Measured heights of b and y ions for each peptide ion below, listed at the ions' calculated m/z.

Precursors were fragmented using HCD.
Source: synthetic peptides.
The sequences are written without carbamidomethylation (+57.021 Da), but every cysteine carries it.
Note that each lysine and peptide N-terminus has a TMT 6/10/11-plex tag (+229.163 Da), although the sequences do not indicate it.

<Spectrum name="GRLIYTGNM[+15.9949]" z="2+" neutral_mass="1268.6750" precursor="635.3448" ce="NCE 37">
<mzs>166.053 280.096 287.192 335.234 337.118 416.766 438.165 443.293 467.290 495.800 552.822 556.377 601.229 669.461 832.524 933.572 990.593 1104.636</mzs>
<intensities>0.33 0.09 0.03 0.13 0.04 0.20 0.05 0.14 0.21 0.46 1.00 0.09 0.01 0.16 0.13 0.07 0.22 0.16</intensities>
<annotation>"y1" "y2" "b1" "b4++" "y3" "b5++" "y4" "b2" "b6++" "b7++" "b8++" "b3" "y5" "b4" "b5" "b6" "b7" "b8"</annotation>
</Spectrum>

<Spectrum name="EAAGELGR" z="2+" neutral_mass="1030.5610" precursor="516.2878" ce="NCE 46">
<mzs>175.119 232.140 345.224 359.213 430.250 501.287 531.289 558.308 602.326 673.363 687.351 800.435</mzs>
<intensities>1.00 0.12 0.31 0.39 0.27 0.28 0.05 0.50 0.07 0.27 0.51 0.04</intensities>
<annotation>"y1" "y2" "y3" "b1" "b2" "b3" "y5" "b4" "y6" "y7" "b5" "b6"</annotation>
</Spectrum>

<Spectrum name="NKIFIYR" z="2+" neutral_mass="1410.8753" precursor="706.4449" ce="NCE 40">
<mzs>175.119 338.182 344.213 451.266 481.315 534.842 537.857 598.335 619.389 701.471 711.419 814.555 961.624 1068.677 1074.708</mzs>
<intensities>1.00 0.16 0.20 0.11 1.00 0.03 0.40 0.16 0.16 0.22 0.10 0.22 0.31 0.04 0.09</intensities>
<annotation>"y1" "y2" "b1" "y3" "b4++" "y6++" "b5++" "y4" "b6++" "b2" "y5" "b3" "b4" "y6" "b5"</annotation>
</Spectrum>